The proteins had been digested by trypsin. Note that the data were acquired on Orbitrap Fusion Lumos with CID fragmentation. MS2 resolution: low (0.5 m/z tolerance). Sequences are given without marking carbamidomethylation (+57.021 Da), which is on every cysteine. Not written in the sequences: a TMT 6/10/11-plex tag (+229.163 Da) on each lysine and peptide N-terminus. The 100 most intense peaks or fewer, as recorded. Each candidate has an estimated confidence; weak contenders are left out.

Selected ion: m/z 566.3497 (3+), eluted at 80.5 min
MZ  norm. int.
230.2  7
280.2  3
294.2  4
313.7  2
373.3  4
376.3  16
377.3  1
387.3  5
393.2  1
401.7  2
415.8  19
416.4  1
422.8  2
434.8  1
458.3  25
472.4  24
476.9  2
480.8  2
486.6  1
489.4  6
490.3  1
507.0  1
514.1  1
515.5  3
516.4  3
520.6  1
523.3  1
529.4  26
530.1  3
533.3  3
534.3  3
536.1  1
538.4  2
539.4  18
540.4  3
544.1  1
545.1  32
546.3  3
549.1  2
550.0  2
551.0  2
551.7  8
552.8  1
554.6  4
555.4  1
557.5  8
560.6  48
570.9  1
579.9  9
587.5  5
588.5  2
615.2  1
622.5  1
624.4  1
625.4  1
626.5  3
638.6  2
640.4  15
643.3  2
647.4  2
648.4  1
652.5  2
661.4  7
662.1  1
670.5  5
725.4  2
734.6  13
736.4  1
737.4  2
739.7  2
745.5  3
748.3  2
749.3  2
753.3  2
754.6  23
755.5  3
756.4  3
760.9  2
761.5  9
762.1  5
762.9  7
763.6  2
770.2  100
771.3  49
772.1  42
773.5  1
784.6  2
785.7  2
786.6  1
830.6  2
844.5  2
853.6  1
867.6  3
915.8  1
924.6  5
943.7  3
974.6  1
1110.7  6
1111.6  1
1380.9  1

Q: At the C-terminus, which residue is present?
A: That is lysine (K).

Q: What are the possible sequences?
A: KWGINTYK
Confidence: secure

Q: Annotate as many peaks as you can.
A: 294.2 b1²⁺; 376.3 y1; 377.3 y1 iso1; 387.3 b2²⁺; 415.8 b3²⁺; 472.4 b4²⁺; 529.4 b5²⁺; 539.4 y2; 540.4 y2 iso1; 560.6 p-H2O³⁺; 579.9 b6²⁺; 587.5 b1; 588.5 b1 iso1; 640.4 y3; 652.5 b7-H2O²⁺; 661.4 b7²⁺; 737.4 y4-NH3; 745.5 a2; 754.6 y4; 867.6 y5; 924.6 y6; 943.7 b4; 1110.7 y7; 1111.6 y7 iso1

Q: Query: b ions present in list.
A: b1, b2, b3, b4, b5, b6 and b7.

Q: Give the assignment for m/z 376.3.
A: mz=376.3; ion=y1; description=the last residue (K), charge 1+

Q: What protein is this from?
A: Arfaptin-2 (ARFIP2, P53365), residues 98 to 105.